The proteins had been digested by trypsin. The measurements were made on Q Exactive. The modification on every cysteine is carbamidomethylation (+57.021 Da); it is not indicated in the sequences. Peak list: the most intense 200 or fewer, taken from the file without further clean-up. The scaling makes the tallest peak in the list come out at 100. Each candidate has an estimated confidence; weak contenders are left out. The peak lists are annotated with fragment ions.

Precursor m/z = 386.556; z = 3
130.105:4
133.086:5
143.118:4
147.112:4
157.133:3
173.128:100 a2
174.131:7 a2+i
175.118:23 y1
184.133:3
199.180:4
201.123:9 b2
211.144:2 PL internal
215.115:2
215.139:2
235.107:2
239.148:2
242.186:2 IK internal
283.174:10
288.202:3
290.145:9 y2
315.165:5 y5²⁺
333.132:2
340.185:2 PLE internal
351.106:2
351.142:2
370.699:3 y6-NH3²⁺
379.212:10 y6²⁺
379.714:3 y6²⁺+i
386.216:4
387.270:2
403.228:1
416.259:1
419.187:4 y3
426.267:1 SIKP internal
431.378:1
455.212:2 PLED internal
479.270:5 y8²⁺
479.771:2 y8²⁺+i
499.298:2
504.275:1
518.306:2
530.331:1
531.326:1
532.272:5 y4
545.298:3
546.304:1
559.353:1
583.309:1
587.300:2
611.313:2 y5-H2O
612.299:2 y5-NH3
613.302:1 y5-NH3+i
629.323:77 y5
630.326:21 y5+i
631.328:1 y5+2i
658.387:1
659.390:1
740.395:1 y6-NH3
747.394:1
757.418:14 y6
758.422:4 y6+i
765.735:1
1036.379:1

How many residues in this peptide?
The peptide has 10 residues.

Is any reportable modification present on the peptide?
No, there is none to report.

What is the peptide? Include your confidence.
SISIKPLEDR (high)